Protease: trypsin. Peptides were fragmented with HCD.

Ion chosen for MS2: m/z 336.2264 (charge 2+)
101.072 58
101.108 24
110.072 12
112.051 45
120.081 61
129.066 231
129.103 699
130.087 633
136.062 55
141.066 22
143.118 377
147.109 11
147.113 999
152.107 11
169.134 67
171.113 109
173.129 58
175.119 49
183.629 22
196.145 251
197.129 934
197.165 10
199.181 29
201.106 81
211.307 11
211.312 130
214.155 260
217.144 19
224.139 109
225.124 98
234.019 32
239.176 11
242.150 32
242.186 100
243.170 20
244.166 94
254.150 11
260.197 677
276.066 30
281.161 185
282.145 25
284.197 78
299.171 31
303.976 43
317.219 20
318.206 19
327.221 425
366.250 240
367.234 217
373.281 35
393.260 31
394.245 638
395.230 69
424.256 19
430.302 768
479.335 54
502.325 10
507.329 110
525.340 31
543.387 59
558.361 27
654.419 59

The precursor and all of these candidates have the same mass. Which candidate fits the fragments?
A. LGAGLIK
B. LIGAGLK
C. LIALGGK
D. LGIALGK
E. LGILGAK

A, that is, LGAGLIK.

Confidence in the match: 98%
Explained peaks: 101.07 (int. GA-CO); 101.11 (imm(K)); 129.07 (int. GA); 129.10 (y1-H2O); 130.09 (y1-NH3); 143.12 (a2); 147.11 (y1); 171.11 (b2); 214.16 (a3); 224.14 (b3-H2O); 242.15 (b3); 242.19 (y2-H2O); 243.17 (y2-NH3); 260.20 (y2); 281.16 (b4-H2O); 284.20 (int. GLI); 299.17 (b4); 327.22 (prec-H2O^2+); 373.28 (y3); 394.25 (b5-H2O); 430.30 (y4); 507.33 (b6-H2O); 525.34 (b6); 558.36 (y6)